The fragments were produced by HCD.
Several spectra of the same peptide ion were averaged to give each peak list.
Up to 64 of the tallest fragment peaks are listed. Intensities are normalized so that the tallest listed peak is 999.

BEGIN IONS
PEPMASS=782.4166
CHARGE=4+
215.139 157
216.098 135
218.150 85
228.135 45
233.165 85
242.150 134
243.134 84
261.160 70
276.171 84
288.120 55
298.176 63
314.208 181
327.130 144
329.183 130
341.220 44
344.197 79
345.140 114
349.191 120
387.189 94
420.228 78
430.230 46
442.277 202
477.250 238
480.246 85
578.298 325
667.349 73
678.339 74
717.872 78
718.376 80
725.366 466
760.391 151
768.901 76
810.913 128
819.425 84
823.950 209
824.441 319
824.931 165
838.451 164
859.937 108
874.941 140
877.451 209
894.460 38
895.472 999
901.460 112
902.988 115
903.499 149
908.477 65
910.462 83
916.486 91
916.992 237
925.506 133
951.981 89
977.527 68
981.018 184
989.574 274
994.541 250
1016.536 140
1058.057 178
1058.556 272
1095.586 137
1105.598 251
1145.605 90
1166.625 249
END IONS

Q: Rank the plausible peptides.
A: VITPVFKPIGVHEDNWQATVGLFTGAMAK
Conf.: confident
Next best: none

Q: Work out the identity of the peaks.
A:
| m/z | ion |
|---|---|
| 215.139 | internal-IT |
| 218.150 | y2 |
| 233.165 | internal-LF-CO |
| 261.160 | internal-LF |
| 276.171 | internal-FK |
| 298.176 | internal-TPV |
| 314.208 | b3 |
| 329.183 | internal-ATVG |
| 344.197 | internal-PVF |
| 349.191 | y3 |
| 420.228 | y4 |
| 477.250 | y5 |
| 578.298 | y6 |
| 725.366 | y7 |
| 823.950 | b15^2+ |
| 824.441 | b15^2+ 13C |
| 824.931 | b15^2+ 13C2 |
| 838.451 | y8 |
| 895.472 | y9 |
| 908.477 | b16-NH3^2+ |
| 916.992 | b16^2+ |
| 981.018 | b17^2+ |
| 994.541 | y10 |
| 1016.536 | b18^2+ |
| 1058.057 | b19-H2O^2+ |
| 1058.556 | b19-NH3^2+ |
| 1095.586 | y11 |
| 1166.625 | y12 |

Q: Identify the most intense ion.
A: The signal at m/z 895.472 is annotated y9: the last 9 residues (GLFTGAMAK), charge 1+.

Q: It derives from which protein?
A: Fe(2+) transporter FeoB (feoB, P33650), residues 553 to 581.